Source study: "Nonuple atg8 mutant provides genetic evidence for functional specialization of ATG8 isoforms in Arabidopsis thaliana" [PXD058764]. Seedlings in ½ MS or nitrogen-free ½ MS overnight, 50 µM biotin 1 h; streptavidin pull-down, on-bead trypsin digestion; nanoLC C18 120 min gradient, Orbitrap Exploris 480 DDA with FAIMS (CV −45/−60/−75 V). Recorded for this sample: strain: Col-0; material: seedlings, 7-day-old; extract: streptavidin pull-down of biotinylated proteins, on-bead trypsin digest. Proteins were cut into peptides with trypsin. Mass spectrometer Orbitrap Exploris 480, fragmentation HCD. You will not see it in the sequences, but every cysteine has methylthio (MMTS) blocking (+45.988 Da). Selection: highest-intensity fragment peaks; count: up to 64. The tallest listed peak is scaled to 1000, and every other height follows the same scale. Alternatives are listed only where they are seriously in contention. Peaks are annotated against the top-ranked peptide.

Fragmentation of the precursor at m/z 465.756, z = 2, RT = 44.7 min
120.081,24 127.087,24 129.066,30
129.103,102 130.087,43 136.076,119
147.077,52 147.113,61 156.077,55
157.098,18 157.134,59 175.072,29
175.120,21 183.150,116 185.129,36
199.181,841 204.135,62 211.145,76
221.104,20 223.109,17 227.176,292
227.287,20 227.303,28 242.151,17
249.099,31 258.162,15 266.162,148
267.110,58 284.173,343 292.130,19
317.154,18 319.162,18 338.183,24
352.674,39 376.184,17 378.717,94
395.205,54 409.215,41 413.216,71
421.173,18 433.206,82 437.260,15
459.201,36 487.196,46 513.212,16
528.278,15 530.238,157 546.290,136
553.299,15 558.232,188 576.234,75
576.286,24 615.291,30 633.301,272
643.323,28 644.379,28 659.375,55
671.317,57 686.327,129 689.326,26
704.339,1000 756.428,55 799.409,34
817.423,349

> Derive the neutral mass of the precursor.
First m/z − 1.00728, then × 2: 929.497 Da.

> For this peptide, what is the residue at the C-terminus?
The residue is lysine (K).

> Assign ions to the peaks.
y1 +K (147.113), y2 +H (284.173), y3 +E (413.216), y5 +GY (633.301), y5++ (317.154), y6 +A (704.339), y6++ (352.674), y7 +L (817.423), y7++ (409.215), b2 +IL (227.176), y1-H2O (129.103), y1-NH3 (130.087), y2-H2O (266.162), y3-H2O (395.205), y5-H2O (615.291), y6-H2O (686.327), y7-H2O (799.409), a2 (199.181), int AG (129.066), int LA-CO (157.134), int LA (185.129), int LAG (242.151), int EH-H2O (249.099), int EH (267.110), int AGY (292.130), int AGYE (421.173), int GYEH (487.196), Imm-Y (136.076)

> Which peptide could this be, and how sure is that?
ILAGYEHK
Estimated probability: 99%

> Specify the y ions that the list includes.
y1, y2, y3, y5, y6 and y7.

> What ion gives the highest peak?
Identity of m/z 704.339: y6 - the last 6 residues (AGYEHK), charge 1+.

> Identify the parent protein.
Acetyl-CoA carboxylase 1 (ACC1, Q38970), residues 788 to 795; the same sequence is also encoded elsewhere (other genes: 3).